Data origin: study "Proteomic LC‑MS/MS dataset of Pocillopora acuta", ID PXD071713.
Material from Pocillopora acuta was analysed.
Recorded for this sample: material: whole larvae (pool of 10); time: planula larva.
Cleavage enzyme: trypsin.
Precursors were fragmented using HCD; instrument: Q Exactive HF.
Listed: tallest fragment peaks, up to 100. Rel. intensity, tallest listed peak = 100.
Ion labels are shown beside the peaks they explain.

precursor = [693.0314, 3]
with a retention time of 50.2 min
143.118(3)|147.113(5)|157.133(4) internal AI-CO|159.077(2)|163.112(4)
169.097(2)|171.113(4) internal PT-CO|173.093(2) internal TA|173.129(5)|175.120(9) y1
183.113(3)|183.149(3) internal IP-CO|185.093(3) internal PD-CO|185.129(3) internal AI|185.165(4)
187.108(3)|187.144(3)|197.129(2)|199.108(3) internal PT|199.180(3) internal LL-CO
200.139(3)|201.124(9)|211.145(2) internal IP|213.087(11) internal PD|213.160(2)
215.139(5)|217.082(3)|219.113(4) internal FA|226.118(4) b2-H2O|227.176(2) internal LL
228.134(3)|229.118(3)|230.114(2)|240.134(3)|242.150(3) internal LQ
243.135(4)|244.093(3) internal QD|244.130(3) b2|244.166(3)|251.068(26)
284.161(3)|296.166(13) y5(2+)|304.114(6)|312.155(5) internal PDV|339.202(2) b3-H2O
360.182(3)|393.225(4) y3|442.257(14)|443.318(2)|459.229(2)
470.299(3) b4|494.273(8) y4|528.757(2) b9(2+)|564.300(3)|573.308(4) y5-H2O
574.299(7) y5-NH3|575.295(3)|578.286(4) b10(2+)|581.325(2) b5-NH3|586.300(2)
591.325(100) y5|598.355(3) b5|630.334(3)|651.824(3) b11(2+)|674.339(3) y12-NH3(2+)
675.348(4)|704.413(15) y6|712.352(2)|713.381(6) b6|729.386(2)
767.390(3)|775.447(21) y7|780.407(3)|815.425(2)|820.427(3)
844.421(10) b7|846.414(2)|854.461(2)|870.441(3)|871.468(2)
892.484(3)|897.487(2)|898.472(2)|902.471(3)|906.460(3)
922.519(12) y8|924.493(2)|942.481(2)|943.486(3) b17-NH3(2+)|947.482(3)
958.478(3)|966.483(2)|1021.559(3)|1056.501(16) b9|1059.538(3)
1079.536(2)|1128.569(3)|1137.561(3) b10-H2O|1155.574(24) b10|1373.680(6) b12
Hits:
1. DKLLQDMPDVFAIPTAFR, probability 0.99
Modified residues: none
Elemental formula: C95H149N23O27S
Calculated mass: 2076.0714 Da
Backbone bonds with an ion: 13 of 17
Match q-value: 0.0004
Order not shown by the fragments: D1-K2, P8-D9, A16-F17